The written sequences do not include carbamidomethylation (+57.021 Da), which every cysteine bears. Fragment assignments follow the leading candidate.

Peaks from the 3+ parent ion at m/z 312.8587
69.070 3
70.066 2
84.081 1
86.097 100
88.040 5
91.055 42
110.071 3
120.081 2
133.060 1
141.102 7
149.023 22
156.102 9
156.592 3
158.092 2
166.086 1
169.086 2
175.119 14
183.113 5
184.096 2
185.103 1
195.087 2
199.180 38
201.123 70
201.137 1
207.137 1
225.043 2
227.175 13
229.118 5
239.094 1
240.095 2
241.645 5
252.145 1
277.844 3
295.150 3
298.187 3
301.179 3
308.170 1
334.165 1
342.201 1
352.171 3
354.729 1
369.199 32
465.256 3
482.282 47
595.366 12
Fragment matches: 175.12 y1 +R | 156.59 y2^2+ +H | 369.20 y3 +G | 185.10 y3^2+ | 482.28 y4 +I | 241.65 y4^2+ | 595.37 y5 +L | 298.19 y5^2+ | 354.73 y6^2+ +L | 229.12 b2 +DI | 342.20 b3 +L | 158.09 y1-NH3 | 295.15 y2-NH3 | 352.17 y3-NH3 | 465.26 y4-NH3 | 88.04 a1 | 201.12 a2 | 195.09 internal-GH | 199.18 internal-IL-CO | 227.18 internal-IL | 308.17 internal-IGH | 86.10 imm. L/I | 110.07 imm. H
Proposed sequence: DILLIGHR (confidence 99%)
Modified residues: none; Elemental formula: C42H73N13O11; Intensity explained: 76%; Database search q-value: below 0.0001; Species: Mus musculus; Measured neutral mass: 935.554 Da; Order not shown by the fragments: D1-I2

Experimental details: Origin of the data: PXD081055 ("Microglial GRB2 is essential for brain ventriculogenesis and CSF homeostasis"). Sample origin: Mus musculus. Conditions of this sample: material: whole brain; genotype: wild type (Grb2 fl/fl control). Proteins were cut into peptides with trypsin. Measured on Q Exactive Plus (HCD).